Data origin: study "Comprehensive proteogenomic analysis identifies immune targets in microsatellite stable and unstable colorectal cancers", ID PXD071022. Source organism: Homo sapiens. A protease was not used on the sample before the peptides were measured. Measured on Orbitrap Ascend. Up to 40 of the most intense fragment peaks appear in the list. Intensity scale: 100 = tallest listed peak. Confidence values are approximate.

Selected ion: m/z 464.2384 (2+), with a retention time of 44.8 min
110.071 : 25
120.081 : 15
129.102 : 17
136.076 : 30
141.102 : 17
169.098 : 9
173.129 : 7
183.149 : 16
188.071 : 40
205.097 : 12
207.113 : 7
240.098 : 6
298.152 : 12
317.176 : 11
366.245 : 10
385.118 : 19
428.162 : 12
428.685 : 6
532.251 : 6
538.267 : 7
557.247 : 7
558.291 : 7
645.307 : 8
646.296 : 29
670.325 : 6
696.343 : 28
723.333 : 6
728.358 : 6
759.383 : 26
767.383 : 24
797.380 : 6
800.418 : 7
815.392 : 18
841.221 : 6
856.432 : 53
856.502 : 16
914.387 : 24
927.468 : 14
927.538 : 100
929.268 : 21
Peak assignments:
y3 +HAA	298.15
y5 +SF	532.25
y6 +N	646.30
y7 +L	759.38
y8 +P	856.43
b2 +AP	169.10
b7	767.38
a2	141.10
precursor	927.47
PLNSFH internal	696.34
imm(H)	110.07
imm(F)	120.08
Proposed sequence: APLNSFHAA (0.99)
Mods: none; Share of listed intensity explained: 37%; Organism: Homo sapiens; Measured neutral mass: 926.462 Da; Order taken from the database: S5-F6